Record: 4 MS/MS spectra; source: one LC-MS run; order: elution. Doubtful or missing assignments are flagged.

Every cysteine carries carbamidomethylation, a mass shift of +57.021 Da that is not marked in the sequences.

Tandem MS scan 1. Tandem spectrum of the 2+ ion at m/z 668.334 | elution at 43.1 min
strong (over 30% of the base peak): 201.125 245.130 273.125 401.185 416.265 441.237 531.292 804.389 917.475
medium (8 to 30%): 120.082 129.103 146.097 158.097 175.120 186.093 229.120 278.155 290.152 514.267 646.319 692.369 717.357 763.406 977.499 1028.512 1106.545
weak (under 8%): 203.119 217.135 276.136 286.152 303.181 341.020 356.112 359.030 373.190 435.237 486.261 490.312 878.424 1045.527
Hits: {"[Acetyl]-TFQLSADDIQR": "99%"}
Calculated mass: 1334.6466 Da
Measured neutral mass: 1334.653 Da
Stretches of unproven order: T1-F2
Interpreted peaks: {"b3-H2O": 401.185, "b2-H2O": 273.125, "y7": 804.389, "y8": 917.475, "y4": 531.292, "y3": 416.265, "internal LS": 201.125, "internal DI": 229.120, "y6": 717.357, "y1": 175.120, "y9-NH3": 1028.512, "y5": 646.319, "F immonium": 120.082, "b4-H2O": 514.267, "y9": 1045.527, "y2-NH3": 286.152, "internal FQ": 276.136, "y2": 303.181}

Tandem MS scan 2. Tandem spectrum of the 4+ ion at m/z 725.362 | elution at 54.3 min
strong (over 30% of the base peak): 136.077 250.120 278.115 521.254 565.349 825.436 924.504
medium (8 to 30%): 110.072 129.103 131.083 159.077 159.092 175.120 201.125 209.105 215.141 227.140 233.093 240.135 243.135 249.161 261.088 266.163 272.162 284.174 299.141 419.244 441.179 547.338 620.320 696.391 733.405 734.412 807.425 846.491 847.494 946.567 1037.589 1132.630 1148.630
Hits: {"TGLYN[Deamidated]YYDDEKEKLQIVEMPLAHK": "60%", "TGLYNYYDDEKEKLQ[Deamidated]IVEMPLAHK": "25%", "other": "15%"}
Measured neutral mass: 2897.419 Da
Interpreted peaks (first sequence): {"Y immonium": 136.077, "y5": 565.349, "y8": 924.504, "y7": 825.436, "y1-H2O": 129.103, "b2": 159.077, "y6": 696.391, "H immonium": 110.072, "y2-H2O": 266.163, "b3": 272.162, "y9": 1037.589, "y2": 284.174, "y7-H2O": 807.425, "internal PLAH": 419.244, "a2": 131.083, "internal AH": 209.105, "y10-NH3": 1148.630}

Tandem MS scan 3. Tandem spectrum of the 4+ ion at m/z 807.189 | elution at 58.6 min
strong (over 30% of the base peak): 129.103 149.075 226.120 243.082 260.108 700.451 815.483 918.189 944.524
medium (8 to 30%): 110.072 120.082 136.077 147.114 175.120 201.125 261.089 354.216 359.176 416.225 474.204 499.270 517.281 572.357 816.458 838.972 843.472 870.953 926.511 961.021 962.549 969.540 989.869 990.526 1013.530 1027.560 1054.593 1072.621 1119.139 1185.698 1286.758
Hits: {"MQVDPQKYKGIFNGFSVTLKEDGVRGLAK": "90%"}
Calculated mass: 3224.7016 Da
Measured neutral mass: 3224.727 Da
Stretches of unproven order: M1-Q2, P5-K9, G10-I11, F12-N13, G14-V17, G23-A28
Interpreted peaks: {"b2": 260.108, "y7": 700.451, "y9": 944.524, "y1-H2O": 129.103, "internal PQ": 226.120, "y8": 815.483, "y25(3+)": 918.189, "b2-NH3": 243.082, "internal PQK": 354.216, "y10": 1072.621, "y20(2+)": 1054.593, "F immonium": 120.082, "internal PQKY": 517.281, "y9-H2O": 926.511, "Y immonium": 136.077, "y18(2+)": 969.540, "b4": 474.204, "b3": 359.176, "y12": 1286.758, "y16(2+)": 838.972, "y11": 1185.698, "y1": 147.114, "y2-NH3": 201.125, "y18-NH3(2+)": 961.021}

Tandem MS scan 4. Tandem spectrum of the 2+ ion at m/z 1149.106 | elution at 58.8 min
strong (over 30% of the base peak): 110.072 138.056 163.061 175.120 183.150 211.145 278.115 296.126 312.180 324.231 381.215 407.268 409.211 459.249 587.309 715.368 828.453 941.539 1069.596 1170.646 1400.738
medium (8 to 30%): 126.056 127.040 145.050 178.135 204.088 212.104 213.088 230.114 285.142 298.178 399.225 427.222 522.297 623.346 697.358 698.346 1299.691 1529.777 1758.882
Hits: {"ESPLLTQETQTQLLQQFHR": "99%"}
Calculated mass: 2296.1812 Da
Measured neutral mass: 2296.197 Da
Stretches of unproven order: E1-L4, L5-Q10
Interpreted peaks: {"y5": 715.368, "b3-H2O": 296.126, "internal PL-CO": 183.150, "internal PL": 211.145, "y6": 828.453, "y1": 175.120, "y4": 587.309, "y7": 941.539, "y3": 459.249, "b4-H2O": 409.211, "y9": 1170.646, "H immonium": 110.072, "y8": 1069.596, "y2": 312.180, "internal PLL": 324.231, "b6-H2O": 623.346, "b4": 427.222, "b5-H2O": 522.297, "internal TQ": 230.114, "y5-NH3": 698.346, "internal SPL": 298.178, "internal TQ-H2O": 212.104, "a4": 399.225}

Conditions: The sample was taken from Homo sapiens. Protein cleavage by trypsin. Fragmentation method: HCD.